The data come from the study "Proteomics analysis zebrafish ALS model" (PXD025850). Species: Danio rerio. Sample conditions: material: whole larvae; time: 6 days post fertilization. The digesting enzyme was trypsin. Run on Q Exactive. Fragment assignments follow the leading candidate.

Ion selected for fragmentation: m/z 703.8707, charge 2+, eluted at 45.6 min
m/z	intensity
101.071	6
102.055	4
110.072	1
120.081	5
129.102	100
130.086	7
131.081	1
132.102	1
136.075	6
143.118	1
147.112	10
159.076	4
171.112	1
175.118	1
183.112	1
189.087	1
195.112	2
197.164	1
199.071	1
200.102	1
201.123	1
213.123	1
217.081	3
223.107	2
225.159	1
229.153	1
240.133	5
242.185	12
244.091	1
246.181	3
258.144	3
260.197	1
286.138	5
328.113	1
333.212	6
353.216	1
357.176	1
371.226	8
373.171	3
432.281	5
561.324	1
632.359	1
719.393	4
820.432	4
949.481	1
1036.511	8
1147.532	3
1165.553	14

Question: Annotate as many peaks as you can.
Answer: 102.055 = immonium E, 129.102 = y1-H2O, 130.086 = y1-NH3, 147.112 = y1, 225.159 = b2-NH3, 229.153 = y2-NH3, 242.185 = b2, 246.181 = y2, 333.212 = y3, 353.216 = b3-H2O, 371.226 = b3, 432.281 = y4, 561.324 = y5, 632.359 = y6, 719.393 = y7, 820.432 = y8, 949.481 = y9, 1036.511 = y10, 1165.553 = y11

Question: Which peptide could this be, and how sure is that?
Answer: LKESETSAEVSVK, near certain, 99%

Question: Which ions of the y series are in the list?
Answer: y1, y2, y3, y4, y5, y6, y7, y8, y9, y10 and y11.

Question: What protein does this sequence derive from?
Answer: Titin isoform X1 (ttn.2, A0AC58GHF7), residues 31180 to 31192.